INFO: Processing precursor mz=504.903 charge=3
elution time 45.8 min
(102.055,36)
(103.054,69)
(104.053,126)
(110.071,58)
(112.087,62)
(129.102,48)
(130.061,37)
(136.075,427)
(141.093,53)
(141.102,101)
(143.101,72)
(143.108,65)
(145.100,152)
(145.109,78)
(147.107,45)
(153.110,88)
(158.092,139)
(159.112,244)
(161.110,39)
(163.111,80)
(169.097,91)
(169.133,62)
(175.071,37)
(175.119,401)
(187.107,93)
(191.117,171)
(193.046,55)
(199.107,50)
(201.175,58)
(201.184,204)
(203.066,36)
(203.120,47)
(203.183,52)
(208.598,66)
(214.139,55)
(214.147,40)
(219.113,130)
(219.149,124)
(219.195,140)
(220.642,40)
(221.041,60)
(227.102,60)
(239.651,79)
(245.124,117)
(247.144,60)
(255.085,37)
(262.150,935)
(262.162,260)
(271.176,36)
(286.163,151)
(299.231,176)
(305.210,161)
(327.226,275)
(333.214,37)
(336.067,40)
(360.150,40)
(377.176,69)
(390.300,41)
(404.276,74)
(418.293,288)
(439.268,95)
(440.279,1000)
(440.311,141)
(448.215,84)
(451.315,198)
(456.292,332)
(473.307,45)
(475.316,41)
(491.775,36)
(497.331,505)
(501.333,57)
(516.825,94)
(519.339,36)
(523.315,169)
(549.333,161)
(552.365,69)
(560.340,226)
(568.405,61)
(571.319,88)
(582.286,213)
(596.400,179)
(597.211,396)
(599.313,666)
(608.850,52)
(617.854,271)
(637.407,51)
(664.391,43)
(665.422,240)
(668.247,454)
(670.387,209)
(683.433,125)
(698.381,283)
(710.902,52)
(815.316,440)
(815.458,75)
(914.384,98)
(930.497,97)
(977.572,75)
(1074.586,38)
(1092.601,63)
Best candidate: (itraq8)-YMVFAC(mmts)ADSR [very high]
Formula: C58[13C]7H101N16[15N]O18S3
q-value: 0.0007
Order taken from the database: Y1-M2
Marked peaks: 104.053 -> immonium M, 112.087 -> immonium R-NH3, 136.075 -> immonium Y, 158.092 -> y_1-NH3, 175.071 -> int. DS-CO, 175.119 -> y_1, 191.117 -> int. FA-CO, 193.046 -> int. AC(mmts)-CO, 203.066 -> int. DS, 219.113 -> int. FA, 219.149 -> int. VF-CO, 221.041 -> int. AC(mmts), 245.124 -> y_2-NH3, 247.144 -> int. VF, 262.150 -> y_2, 305.210 -> intact tag, 336.067 -> int. C(mmts)AD, 360.150 -> y_3-NH3, 377.176 -> y_3, 440.279 -> a_1, 448.215 -> y_4, 571.319 -> a_2, 597.211 -> y_5, 599.313 -> b_2, 668.247 -> y_6, 670.387 -> a_3, 698.381 -> b_3, 815.316 -> y_7, 914.384 -> y_8

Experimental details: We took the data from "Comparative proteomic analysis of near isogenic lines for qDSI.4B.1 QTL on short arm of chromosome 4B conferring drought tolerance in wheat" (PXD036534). Sample source (organism): Triticum aestivum. Sample details: strain: near-isogenic line pair qDSI.4B.1-8; material: flag leaf; time: 7 days after anthesis; fraction: 8. Digestion was done with trypsin. Source instrument: Q Exactive HF.